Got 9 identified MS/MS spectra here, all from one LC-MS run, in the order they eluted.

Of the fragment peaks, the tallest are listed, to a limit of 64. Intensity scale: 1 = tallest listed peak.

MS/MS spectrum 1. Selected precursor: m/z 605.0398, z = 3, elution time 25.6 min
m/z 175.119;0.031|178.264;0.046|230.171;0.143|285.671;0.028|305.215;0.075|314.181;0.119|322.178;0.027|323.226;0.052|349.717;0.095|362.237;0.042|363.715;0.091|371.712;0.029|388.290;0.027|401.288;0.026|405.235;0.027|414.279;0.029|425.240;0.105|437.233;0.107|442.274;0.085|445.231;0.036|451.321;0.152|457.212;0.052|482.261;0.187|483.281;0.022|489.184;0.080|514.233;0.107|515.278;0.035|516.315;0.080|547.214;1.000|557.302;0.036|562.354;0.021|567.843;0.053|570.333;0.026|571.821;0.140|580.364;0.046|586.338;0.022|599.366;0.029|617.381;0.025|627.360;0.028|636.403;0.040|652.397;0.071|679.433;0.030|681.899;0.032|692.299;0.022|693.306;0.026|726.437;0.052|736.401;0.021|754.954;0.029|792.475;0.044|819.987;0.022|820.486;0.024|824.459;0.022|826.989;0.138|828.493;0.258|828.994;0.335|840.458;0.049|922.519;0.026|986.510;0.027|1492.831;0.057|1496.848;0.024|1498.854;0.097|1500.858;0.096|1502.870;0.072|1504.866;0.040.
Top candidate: (tmtpro)-GPK(tmtpro)NEVEK(tmtpro) - 0.90
Mods: a TMTpro tag on the N-terminus, a TMTpro tag on K3 and a TMTpro tag on K8
Protein: Vigilin (Hdlbp, Q8VDJ3)
Residues: 558-565
Protein's organism: Mus musculus
Fragment ions: 451.321 = y1; 305.215 = intact tag; 567.843 = b5^2; 726.437 = y7^2; 580.364 = y2; 362.237 = b1; 681.899 = b7^2; 679.433 = y3; 599.366 = precursor-NH3^3; 922.519 = y5; 617.381 = b6^2; 562.354 = y2-H2O

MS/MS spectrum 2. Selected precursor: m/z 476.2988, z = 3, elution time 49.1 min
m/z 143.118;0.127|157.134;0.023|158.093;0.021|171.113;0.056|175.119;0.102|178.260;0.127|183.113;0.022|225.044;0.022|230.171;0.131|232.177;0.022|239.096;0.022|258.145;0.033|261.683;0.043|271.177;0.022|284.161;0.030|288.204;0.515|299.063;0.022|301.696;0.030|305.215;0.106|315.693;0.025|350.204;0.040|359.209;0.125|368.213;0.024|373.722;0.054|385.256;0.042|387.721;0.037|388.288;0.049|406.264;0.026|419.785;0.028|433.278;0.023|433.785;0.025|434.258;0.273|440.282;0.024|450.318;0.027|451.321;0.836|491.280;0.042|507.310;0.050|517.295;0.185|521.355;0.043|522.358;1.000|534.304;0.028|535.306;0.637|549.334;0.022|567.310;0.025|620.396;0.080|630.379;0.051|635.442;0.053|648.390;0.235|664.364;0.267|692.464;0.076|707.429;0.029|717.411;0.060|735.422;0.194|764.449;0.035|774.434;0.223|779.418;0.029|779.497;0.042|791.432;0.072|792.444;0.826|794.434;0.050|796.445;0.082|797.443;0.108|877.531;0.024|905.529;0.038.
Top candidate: (tmtpro)-ETLSGLAK(tmtpro) - 0.99
Mods: a TMTpro tag on the N-terminus and a TMTpro tag on K8
Protein: Peroxisomal biogenesis factor 19 (Pex19, Q8VCI5)
Residues: 131-138
Protein's organism: Mus musculus
Fragment ions: 522.358 = y2; 451.321 = y1; 792.444 = b5; 535.306 = b2; 434.258 = b1; 648.390 = b3; 774.434 = b5-H2O; 735.422 = b4; 517.295 = b2-H2O; 143.118 = int GL-CO; 305.215 = intact tag; 620.396 = a3; 692.464 = y4; 717.411 = b4-H2O; 171.113 = int GL; 635.442 = y3; 630.379 = b3-H2O; 507.310 = a2; 261.683 = y2^2; 779.497 = y5; 905.529 = b6; 764.449 = a5; 258.145 = int LSG; 707.429 = a4; 406.264 = a1; 877.531 = a6

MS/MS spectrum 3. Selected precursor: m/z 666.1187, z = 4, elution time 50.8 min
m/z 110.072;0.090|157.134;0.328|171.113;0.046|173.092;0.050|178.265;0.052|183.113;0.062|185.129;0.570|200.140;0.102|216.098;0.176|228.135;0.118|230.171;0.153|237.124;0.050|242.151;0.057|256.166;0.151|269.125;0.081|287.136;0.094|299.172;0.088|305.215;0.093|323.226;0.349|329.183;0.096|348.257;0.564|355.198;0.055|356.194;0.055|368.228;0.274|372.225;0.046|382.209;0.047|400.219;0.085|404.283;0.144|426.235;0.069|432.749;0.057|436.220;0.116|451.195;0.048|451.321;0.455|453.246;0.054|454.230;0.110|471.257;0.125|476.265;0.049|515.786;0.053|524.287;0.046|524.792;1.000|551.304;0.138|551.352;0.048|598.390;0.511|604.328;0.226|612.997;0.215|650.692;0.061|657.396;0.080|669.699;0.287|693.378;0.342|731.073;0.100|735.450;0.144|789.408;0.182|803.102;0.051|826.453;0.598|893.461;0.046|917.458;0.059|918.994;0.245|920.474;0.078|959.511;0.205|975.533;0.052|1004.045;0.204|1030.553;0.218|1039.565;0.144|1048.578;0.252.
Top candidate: (tmtpro)-IAATNLAGIGQPSDPSEHFK(tmtpro) - 0.90
Mods: a TMTpro tag on the N-terminus and a TMTpro tag on K20
Protein: Myomesin 2 (Myom2, Q14BI5)
Residues: 785-804
Protein's organism: Mus musculus
Fragment ions: 524.792 = y6^2; 598.390 = y2; 451.321 = y1; 368.228 = y3^2; 1048.578 = y6; 735.450 = y3; 228.135 = int GIG; 329.183 = int TNL; 287.136 = int ATN; 305.215 = intact tag; 110.072 = imm(H); 299.172 = int NLA; 400.219 = int ATNL; 269.125 = int ATN-H2O; 242.151 = int LAG; 432.749 = y4^2; 356.194 = int NLAG; 515.786 = y6-H2O^2; 476.265 = y5^2; 451.195 = int PSEH

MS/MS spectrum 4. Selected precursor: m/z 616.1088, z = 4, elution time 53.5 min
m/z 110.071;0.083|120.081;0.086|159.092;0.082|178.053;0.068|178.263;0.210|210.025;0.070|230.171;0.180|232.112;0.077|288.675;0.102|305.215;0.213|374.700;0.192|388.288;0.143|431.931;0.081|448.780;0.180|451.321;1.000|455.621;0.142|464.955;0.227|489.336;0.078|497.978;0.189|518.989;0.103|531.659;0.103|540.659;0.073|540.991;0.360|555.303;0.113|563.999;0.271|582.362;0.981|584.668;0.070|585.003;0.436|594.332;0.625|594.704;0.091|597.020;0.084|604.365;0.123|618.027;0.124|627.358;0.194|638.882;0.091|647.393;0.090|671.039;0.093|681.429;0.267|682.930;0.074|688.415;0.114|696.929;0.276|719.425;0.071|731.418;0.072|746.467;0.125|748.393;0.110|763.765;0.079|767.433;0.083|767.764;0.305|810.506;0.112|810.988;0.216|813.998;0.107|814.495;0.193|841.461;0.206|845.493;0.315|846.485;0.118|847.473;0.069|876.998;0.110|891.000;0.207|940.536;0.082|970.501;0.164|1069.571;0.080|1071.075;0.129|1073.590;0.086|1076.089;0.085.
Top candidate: (tmtpro)-RDGDK(tmtpro)LVVEC(cam)VMK(tmtpro) - 0.99
Mods: a TMTpro tag on the N-terminus, a TMTpro tag on K5, carbamidomethylation on C10 and a TMTpro tag on K13
Protein: Fatty acid-binding protein, adipocyte (Fabp4, P04117)
Residues: 109-121
Protein's organism: Mus musculus
Fragment ions: 451.321 = y1; 582.362 = y2; 594.332 = b10^3; 540.991 = b9^3; 696.929 = b7^2; 681.429 = y3; 464.955 = b7^3; 810.988 = b9^2; 305.215 = intact tag; 891.000 = b10^2; 841.461 = y4; 627.358 = b11^3; 374.700 = b4^2; 497.978 = b8^3; 970.501 = y5; 746.467 = b8^2; 688.415 = b7-NH3^2; 748.393 = b4; 288.675 = b2^2; 671.039 = b12^3; 638.882 = b6-NH3^2; 647.393 = b6^2; 940.536 = b11^2; 431.931 = b6^3; 1069.571 = y6

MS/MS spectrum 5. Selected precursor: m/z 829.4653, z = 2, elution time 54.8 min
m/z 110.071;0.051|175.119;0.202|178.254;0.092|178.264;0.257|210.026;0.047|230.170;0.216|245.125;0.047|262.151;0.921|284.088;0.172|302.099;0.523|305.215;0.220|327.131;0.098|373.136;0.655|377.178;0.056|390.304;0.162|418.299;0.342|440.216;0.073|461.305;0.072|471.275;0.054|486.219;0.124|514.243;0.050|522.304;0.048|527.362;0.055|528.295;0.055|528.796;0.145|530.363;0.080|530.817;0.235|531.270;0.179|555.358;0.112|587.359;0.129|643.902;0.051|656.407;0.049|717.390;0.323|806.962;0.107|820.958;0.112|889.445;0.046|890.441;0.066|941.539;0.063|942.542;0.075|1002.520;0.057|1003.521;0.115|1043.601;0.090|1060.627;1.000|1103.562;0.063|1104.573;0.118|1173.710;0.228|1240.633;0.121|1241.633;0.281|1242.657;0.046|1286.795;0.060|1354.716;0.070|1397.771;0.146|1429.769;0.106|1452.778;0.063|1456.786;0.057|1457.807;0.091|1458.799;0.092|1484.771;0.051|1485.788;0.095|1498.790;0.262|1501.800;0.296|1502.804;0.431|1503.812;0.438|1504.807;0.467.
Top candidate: (tmtpro)-LHTLGDNLLDSR - 0.99
Mods: a TMTpro tag on the N-terminus
Protein: Laminin subunit beta-1 (Lamb1, P02469)
Residues: 240-251
Protein's organism: Mus musculus
Fragment ions: 262.151 = y2; 418.299 = b1; 717.390 = y6; 305.215 = intact tag; 175.119 = y1; 390.304 = a1; 1240.633 = y11; 820.958 = precursor-NH3^2; 555.358 = b2; 942.542 = b6 M+1; 941.539 = b6; 1103.562 = y10; 1002.520 = y9; 377.178 = y3; 527.362 = a2; 528.295 = b7^2; 471.275 = b6^2; 110.071 = imm(H); 656.407 = b3; 245.125 = y2-NH3; 889.445 = y8

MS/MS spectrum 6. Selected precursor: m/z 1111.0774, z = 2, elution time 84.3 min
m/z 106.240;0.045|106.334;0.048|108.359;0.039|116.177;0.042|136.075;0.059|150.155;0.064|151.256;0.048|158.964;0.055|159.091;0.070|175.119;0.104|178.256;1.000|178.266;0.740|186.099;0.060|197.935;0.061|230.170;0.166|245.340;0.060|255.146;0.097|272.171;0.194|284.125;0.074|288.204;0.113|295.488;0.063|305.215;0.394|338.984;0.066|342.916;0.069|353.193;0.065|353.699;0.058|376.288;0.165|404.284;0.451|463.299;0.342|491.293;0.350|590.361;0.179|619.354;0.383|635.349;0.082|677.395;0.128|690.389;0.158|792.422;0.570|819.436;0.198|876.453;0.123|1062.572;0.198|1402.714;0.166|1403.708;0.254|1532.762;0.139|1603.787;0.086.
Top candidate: (tmtpro)-WQAEGPGEGWAIYVTPR - 0.99
Mods: a TMTpro tag on the N-terminus
Protein: Torsin-1A-interacting protein 1 (Tor1aip1, Q921T2)
Residues: 6-22
Protein's organism: Mus musculus
Fragment ions: 305.215 = intact tag; 619.354 = b2; 491.293 = b1; 463.299 = a1; 1403.708 = y13 M+1; 819.436 = b4; 1062.572 = y9; 272.171 = y2; 1402.714 = y13; 690.389 = b3; 876.453 = b5; 175.119 = y1; 255.146 = y2-NH3; 635.349 = y5; 284.125 = int EGP; 159.091 = imm(W); 136.075 = imm(Y)

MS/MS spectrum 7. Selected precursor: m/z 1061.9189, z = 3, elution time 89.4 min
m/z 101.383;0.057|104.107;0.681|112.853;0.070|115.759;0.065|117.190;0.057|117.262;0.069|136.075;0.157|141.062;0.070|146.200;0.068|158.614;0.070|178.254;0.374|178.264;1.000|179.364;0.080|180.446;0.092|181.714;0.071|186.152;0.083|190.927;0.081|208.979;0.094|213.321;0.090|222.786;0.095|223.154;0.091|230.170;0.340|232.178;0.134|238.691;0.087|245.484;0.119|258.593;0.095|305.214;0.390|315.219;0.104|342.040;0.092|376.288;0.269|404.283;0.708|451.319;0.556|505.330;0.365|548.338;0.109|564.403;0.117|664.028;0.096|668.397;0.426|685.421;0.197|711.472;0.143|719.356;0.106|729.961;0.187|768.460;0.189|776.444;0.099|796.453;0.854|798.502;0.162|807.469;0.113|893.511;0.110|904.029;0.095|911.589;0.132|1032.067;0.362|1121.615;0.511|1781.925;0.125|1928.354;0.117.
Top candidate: (tmtpro)-VTYQPLDPDNYDK(tmtpro)DLSFIK(tmtpro) - 0.99
Mods: a TMTpro tag on the N-terminus, a TMTpro tag on K13 and a TMTpro tag on K19
Fragment ions: 796.453 = b4; 404.283 = b1; 451.319 = y1; 1121.615 = b7; 668.397 = b3; 305.214 = intact tag; 505.330 = b2; 1032.067 = y12^2; 376.288 = a1; 768.460 = a4; 729.961 = y7^2; 798.502 = y4; 136.075 = imm(Y); 711.472 = y3; 911.589 = y5; 564.403 = y2; 893.511 = b5; 548.338 = int DK(tmtpro); 776.444 = int DK(tmtpro)DL

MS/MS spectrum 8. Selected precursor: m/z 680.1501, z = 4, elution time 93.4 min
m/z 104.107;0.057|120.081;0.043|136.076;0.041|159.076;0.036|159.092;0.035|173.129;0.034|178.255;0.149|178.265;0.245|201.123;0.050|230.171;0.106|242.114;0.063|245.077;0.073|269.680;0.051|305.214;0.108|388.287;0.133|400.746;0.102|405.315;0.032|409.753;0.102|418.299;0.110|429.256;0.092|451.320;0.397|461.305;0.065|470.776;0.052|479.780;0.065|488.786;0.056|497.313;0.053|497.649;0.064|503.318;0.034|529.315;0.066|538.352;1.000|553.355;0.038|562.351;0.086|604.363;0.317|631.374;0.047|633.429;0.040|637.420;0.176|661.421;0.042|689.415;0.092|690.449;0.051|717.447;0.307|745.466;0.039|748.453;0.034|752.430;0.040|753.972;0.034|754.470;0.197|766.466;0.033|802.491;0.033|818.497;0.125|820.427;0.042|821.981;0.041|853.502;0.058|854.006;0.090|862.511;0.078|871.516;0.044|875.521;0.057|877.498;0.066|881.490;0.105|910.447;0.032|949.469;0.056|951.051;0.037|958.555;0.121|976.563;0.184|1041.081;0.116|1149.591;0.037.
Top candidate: (tmtpro)-LGELTGTVK(tmtpro)ESLDEVSK(tmtpro) - 0.99
Mods: a TMTpro tag on the N-terminus, a TMTpro tag on K9 and a TMTpro tag on K17
Protein: Mitochondrial import inner membrane translocase subunit TIM44 (Timm44, O35857)
Residues: 122-138
Protein's organism: Mus musculus
Fragment ions: 538.352 = y2; 451.320 = y1; 604.363 = b3; 717.447 = b4; 754.470 = b9^2; 976.563 = b7; 637.420 = y3; 818.497 = b5; 958.555 = b7-H2O; 1041.081 = b14^2; 418.299 = b1; 305.214 = intact tag; 881.490 = y5; 854.006 = b11-H2O^2 M+1; 562.351 = int K(tmtpro)E; 862.511 = b11^2; 245.077 = int DE; 529.315 = y14^4; 853.502 = b11-H2O^2; 875.521 = b6; 488.786 = y6-H2O^2; 690.449 = int GTVK(tmtpro); 269.680 = y2^2; 201.123 = int TV; 871.516 = y10^2; 661.421 = int VK(tmtpro)E; 821.981 = y9^2; 633.429 = int TVK(tmtpro); 745.466 = b9-H2O^2; 159.076 = int TG; 748.453 = y4-H2O; 173.129 = int TV-CO; 766.466 = y4

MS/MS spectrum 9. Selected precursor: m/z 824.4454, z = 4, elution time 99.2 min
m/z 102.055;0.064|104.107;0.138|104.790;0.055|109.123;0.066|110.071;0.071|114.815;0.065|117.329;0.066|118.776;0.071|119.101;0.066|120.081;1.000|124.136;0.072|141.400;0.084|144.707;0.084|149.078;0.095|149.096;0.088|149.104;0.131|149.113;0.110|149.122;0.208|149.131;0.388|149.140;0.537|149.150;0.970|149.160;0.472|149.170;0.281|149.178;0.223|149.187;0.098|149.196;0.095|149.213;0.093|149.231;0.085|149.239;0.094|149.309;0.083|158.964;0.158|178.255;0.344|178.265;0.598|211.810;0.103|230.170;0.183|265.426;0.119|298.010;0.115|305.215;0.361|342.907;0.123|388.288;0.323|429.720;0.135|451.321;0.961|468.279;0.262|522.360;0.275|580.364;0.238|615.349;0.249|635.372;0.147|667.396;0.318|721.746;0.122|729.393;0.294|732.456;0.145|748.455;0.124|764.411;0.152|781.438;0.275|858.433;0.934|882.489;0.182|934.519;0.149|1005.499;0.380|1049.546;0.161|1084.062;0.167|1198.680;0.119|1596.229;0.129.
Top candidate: (tmtpro)-YFNEFLDGELK(tmtpro)SDVFTNSEK(tmtpro) - 0.90
Mods: a TMTpro tag on the N-terminus, a TMTpro tag on K11 and a TMTpro tag on K20
Protein: Exocyst complex component 5 (Exoc5, Q3TPX4)
Residues: 136-155
Protein's organism: Mus musculus
Fragment ions: 120.081 = imm(F); 451.321 = y1; 858.433 = b4; 1005.499 = b5; 305.215 = intact tag; 667.396 = y3; 729.393 = b3; 781.438 = y4; 468.279 = b1; 615.349 = b2; 580.364 = y2; 882.489 = y5; 1084.062 = b13^2; 764.411 = y4-NH3; 635.372 = int K(tmtpro)SD; 732.456 = int GELK(tmtpro); 748.455 = int LK(tmtpro)SD; 102.055 = imm(E)

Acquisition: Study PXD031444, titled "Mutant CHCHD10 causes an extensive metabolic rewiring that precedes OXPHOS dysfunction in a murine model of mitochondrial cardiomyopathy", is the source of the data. The analysed material came from Mus musculus. Recorded for this sample: material: heart. Digestion of the proteins employed trypsin. Instrument: Orbitrap Fusion Lumos; fragmentation: HCD.